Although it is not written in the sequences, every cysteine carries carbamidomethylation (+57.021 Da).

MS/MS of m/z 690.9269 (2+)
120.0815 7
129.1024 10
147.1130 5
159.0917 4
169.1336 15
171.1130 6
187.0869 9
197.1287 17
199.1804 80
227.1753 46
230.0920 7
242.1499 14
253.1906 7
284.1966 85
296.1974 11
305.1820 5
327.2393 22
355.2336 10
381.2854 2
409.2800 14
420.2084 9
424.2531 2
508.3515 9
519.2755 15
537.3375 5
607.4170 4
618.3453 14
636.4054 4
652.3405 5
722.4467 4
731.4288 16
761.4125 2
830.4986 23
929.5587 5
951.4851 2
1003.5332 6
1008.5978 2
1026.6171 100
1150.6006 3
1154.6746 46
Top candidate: ILGAPVVLVVDASK
Probability: 0.99
PTMs: none
Molecular formula: C64H113N15O18
Calculated mass: 1379.8388 Da
Precursor mass error: +0.3 ppm
Explained intensity: 89%
Taxon: Nitrososphaera viennensis
Precursor neutral mass: 1379.839 Da
Stretches of unproven order: A12-S13
Peak identities: 129.10 is y1-H2O, 147.11 is y1, 169.13 is int(PV-CO), 171.11 is int(LG), 197.13 is int(PV), 199.18 is a2, 227.18 is b2, 242.15 is int(LGA), 284.20 is b3, 296.20 is int(PVV), 305.18 is y3, 327.24 is a4, 355.23 is b4, 409.28 is int(PVVL), 420.21 is y4, 508.35 is int(PVVLV), 519.28 is y5, 607.42 is int(PVVLVV), 618.35 is y6, 731.43 is y7, 830.50 is y8, 929.56 is y9, 1026.62 is y10, 1154.67 is y12

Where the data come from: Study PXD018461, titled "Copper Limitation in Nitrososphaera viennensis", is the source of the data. Sampled organism(s): Nitrososphaera viennensis EN76. Conditions of this sample: strain: EN76; material: cells; treatment: copper limitation (TETA chelator); time: 13 days; extract: TRIzol protein extract. Cleavage enzyme: trypsin. Spectra were acquired on Q Exactive Plus. The peak lists were processed by MaxQuant, which moves fragments of known charge to their 1+ m/z.